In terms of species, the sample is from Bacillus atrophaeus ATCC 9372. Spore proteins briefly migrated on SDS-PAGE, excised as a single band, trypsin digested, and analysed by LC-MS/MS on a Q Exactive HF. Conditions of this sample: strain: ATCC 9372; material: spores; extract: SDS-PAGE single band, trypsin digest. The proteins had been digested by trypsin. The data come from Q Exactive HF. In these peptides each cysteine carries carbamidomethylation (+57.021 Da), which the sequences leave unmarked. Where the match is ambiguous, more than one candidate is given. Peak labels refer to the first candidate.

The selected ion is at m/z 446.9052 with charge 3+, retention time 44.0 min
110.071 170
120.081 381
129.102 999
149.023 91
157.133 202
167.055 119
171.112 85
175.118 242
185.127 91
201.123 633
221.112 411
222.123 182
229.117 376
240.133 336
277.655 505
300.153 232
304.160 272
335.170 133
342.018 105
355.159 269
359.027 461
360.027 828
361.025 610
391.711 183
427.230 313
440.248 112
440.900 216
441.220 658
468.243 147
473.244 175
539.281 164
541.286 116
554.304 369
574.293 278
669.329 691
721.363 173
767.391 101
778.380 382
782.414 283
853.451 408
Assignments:
175.12 y1 +R
304.16 y2 +E
441.22 y3 +H
221.11 y3++
554.30 y4 +L
277.66 y4++
669.33 y5 +D
335.17 y5++
782.41 y6 +L
391.71 y6++
853.45 y7 +A
427.23 y7++
541.29 y9++ +DI
240.13 b2-H2O
355.16 b3-H2O
468.24 b4-H2O
539.28 b5-H2O
767.39 b7-H2O
440.90 parent-H2O+++
157.13 int(IA-CO)
185.13 int(IA)
201.12 int(DI-CO)
229.12 int(DI)
300.15 int(DIA)
110.07 imm. H
Top candidate: EKDIALDLHER
Est. probability: 99%
Elemental formula: C57H95N17O20
Theoretical neutral mass: 1337.6939 Da
Share of listed intensity explained: 60%
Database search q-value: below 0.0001
From protein: Zinc finger DksA/TraR C4-type domain-containing protein (BATR1942_13230, A0ABN3ZFH5)
Protein's organism: Bacillus atrophaeus
Residues whose order the peaks leave open: E1-K2, D3-I4